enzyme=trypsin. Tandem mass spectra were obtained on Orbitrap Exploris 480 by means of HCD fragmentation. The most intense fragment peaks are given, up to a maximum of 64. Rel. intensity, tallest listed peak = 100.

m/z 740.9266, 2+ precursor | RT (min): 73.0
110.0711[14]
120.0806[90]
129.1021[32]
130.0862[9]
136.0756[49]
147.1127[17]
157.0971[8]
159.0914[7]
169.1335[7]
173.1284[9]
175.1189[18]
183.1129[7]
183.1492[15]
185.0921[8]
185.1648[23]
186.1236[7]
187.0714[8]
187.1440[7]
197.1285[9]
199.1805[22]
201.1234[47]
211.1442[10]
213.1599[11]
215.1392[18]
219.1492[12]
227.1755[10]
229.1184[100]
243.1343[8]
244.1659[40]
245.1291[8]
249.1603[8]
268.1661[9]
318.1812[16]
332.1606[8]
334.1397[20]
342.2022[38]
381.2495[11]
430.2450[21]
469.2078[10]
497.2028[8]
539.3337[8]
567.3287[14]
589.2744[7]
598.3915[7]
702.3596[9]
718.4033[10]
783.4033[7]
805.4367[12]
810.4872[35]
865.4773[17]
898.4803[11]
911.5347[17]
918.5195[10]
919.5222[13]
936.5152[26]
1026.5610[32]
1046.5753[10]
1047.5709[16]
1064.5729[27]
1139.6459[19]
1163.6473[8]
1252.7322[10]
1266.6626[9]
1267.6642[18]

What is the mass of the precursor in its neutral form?
The calculation (m/z − 1.00728) × 2 returns 1479.839 Da.

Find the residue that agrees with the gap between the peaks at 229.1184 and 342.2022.
Gap 113.0838: leucine or isoleucine (L/I), residue mass 113.0841.

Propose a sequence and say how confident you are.
VELLDTPGLLWPK [99%]

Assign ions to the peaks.
147.1127 y(1) +K, 244.1659 y(2) +P, 430.2450 y(3) +W, 810.4872 y(7), 911.5347 y(8) +T, 1026.5610 y(9) +D, 1139.6459 y(10) +L, 1252.7322 y(11) +L, 229.1184 b(2) +VE, 342.2022 b(3) +L, 129.1021 y(1)-H2O, 130.0862 y(1)-NH3, 201.1234 a(2), 268.1661 internal PGL, 381.2495 internal PGLL, 567.3287 internal PGLLW, 159.0914 immonium W
Probably mixed in: LGFVQATIEYALR, 2+, precursor 740.91. Ions: 175.1189 y(1), 318.1812 b(3), 865.4773 y(7), 936.5152 y(8), 1064.5729 y(9), 1163.6473 y(10)